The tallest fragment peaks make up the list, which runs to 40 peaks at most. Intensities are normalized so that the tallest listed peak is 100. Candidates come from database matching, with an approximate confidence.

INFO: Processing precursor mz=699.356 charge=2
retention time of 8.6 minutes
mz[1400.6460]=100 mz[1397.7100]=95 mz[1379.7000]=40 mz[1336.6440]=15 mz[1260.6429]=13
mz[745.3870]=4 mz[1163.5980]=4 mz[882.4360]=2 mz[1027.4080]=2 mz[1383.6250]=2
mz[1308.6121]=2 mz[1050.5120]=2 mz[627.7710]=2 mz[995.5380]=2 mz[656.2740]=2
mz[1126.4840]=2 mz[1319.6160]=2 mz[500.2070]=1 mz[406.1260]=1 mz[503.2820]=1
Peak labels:
m/z 1050.5120: y10
m/z 1163.5980: y11 +L
m/z 1260.6429: y12 +P
m/z 1397.7100: prec
Sequences that fit:
1. HPLSSTQAQTATR: 0.90
Molecular formula: C57H96N20O21
Monoisotopic mass: 1396.7059 Da
Intensity explained: 39%
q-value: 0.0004
From protein: Interleukin-1 receptor-associated kinase 1-binding protein 1 (IRAK1BP1, Q5VVH5)
Location: 39-51
Order not fixed by the main ion series: S4-R13

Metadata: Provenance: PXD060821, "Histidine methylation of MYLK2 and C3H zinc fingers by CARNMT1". Species listed for the study: Caenorhabditis elegans and Homo sapiens. Sample details: strain: Flp-In T-REx 293 (HEK293-derived). Peptides were produced with trypsin as the protease. MS/MS acquired on timsTOF Pro.